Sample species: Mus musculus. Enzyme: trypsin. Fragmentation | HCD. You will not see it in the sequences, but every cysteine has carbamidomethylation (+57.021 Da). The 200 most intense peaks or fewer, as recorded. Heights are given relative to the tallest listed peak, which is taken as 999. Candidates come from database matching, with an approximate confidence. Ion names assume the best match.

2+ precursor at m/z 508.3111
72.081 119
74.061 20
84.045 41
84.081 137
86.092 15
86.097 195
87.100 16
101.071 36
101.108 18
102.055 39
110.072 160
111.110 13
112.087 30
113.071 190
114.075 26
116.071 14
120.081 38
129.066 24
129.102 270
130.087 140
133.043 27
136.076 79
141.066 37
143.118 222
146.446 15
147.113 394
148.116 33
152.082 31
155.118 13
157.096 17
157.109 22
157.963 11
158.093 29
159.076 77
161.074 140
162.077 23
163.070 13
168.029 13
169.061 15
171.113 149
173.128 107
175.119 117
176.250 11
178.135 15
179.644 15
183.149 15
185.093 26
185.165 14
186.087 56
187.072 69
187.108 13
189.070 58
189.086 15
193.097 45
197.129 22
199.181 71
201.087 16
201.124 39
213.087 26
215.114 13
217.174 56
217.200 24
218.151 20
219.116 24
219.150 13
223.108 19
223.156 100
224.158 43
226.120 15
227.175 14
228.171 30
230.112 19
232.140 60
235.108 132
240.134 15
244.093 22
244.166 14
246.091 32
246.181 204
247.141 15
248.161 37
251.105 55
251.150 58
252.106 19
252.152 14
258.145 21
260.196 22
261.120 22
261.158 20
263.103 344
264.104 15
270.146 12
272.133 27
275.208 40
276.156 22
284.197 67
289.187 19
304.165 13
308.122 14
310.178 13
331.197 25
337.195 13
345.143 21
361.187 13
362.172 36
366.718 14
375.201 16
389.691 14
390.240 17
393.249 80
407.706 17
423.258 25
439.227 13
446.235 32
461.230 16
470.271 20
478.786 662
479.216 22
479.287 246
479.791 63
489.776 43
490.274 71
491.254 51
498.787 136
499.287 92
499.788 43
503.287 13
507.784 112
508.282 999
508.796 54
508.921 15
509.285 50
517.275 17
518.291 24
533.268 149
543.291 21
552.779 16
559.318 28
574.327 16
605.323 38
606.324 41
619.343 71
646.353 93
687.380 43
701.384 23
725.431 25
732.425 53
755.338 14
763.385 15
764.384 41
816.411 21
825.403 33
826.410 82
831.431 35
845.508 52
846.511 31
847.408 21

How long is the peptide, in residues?
9 residues long.

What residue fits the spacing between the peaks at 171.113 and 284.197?
They sit 113.084 apart, and that matches leucine or isoleucine (L/I) (residue mass 113.084).

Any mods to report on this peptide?
No modification to report.

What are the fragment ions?
* 72.081 = immonium V
* 74.061 = immonium T
* 84.045 = immonium Q-NH3
* 84.081 = immonium K-NH3
* 86.097 = immonium L/I
* 87.100 = immonium L/I isotope
* 101.071 = immonium Q
* 101.108 = immonium K
* 129.102 = y1-H2O+
* 130.087 = y1-NH3+
* 143.118 = a2+
* 147.113 = y1+
* 148.116 = y1+ isotope
* 171.113 = b2+
* 275.208 = y2+
* 284.197 = b3+
* 310.178 = y5++
* 345.143 = int TQD
* 366.718 = y6++
* 390.240 = y3+
* 423.258 = y7++
* 518.291 = y4+
* 619.343 = y5+
* 732.425 = y6+
* 845.508 = y7+
* 846.511 = y7+ isotope

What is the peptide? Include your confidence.
AVLLTQDKK (confidence 99%)
Further peaks fit a co-eluting peptide: GEGQLSAAER, 2+, precursor 509.25. Ions: y1+ 175.119, b2+ 187.072, b3+ 244.093, y3+ 375.201, y4+ 446.235, y5+ 533.268, y6+ 646.353, y8+ 831.431